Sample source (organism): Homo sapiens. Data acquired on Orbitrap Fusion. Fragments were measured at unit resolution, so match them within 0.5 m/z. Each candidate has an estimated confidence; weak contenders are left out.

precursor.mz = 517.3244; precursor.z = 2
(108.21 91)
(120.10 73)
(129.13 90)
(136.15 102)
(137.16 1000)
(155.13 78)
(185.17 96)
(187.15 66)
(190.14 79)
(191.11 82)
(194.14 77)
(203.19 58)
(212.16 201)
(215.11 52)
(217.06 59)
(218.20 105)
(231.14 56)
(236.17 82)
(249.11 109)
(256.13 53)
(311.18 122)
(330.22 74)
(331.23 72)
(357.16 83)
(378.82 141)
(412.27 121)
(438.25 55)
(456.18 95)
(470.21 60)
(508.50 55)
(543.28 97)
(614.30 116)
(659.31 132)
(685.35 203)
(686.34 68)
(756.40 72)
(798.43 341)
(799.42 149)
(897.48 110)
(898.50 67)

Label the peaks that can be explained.
  137.16 y1-H2O
  155.13 y1
  194.14 y2-H2O
  212.16 y2
  218.20 b2-H2O
  236.17 b2
  311.18 y3
  412.27 y4
  508.50 precursor-H2O^2
  543.28 y5
  614.30 y6
  685.35 y7
  686.34 y7 iso1
  798.43 y8
  799.42 y8 iso1
  897.48 y9
  898.50 y9 iso1

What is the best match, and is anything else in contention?
  K(+8)VIAAMTVGK(+8), 0.99

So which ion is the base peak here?
The peak at m/z 137.16 is the ion y1-H2O, which here means the last residue (K), charge 1+ after loss of water.

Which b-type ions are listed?
b2.

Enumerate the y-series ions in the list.
y1, y2, y3, y4, y5, y6, y7, y8 and y9.

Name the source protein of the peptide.
AP-2 complex subunit beta (AP2B1, P63010), residues 36 to 45.